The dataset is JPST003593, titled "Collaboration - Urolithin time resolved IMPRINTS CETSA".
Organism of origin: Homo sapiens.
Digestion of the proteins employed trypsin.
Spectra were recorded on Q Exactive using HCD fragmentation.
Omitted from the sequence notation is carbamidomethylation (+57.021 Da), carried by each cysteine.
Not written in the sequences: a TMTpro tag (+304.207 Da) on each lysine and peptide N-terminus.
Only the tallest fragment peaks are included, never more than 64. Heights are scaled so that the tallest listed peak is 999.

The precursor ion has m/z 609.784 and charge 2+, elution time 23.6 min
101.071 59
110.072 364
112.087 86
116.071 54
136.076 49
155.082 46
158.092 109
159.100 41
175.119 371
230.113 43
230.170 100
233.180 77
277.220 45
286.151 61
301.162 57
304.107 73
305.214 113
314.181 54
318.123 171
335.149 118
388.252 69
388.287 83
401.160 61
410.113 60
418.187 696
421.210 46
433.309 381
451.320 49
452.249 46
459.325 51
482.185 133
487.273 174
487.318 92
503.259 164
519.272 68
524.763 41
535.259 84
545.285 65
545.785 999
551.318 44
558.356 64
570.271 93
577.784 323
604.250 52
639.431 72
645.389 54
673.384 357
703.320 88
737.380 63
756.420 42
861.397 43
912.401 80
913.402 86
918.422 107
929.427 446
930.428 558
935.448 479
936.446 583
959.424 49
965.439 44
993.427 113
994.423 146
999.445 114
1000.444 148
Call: M(+15.99)VADM(+15.99)CR - good
Mods: oxidation on M1 and oxidation on M5; Bonds covered: 5 of 6; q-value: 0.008; Species: Homo sapiens; Residues the ladder does not order: A3-D4
Assigned peaks: R-NH3 immonium (112.09), y1-NH3 (158.09), y1 (175.12), tag ion (305.21), y2-NH3 (318.12), y2 (335.15), y3-CH4SO (418.19), b1 (452.25), y3 (482.19), b2-CH4SO (487.32), b2 (551.32), b3-CH4SO (558.36), precursor-CH4SO 2+ (577.78), y5-CH4SO (604.25), b4-CH4SO (673.38), y6-CH4SO (703.32), b4 (737.38)